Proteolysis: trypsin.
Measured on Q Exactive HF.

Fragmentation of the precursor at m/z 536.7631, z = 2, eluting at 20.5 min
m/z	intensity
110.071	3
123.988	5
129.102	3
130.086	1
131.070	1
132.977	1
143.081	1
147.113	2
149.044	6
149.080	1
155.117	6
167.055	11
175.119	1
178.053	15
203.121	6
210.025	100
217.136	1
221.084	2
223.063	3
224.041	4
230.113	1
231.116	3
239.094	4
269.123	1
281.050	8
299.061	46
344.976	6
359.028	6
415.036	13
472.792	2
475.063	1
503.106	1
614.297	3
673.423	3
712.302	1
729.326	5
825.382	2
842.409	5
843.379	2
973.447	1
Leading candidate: VMIDNNRPN
Certainty: 90%
Other candidates: none
Mods: none; Molecular formula: C43H73N15O15S; Bonds covered: 5 of 8; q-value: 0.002; Neutral mass: 1071.512 Da; Peptide ends: one end was not made by the enzyme
What each peak is: a2 = 203.121, y2 = 230.113, b2 = 231.116, y5 = 614.297, y6-17 = 712.302, y6 = 729.326, y7-17 = 825.382, y7 = 842.409, y8 = 973.447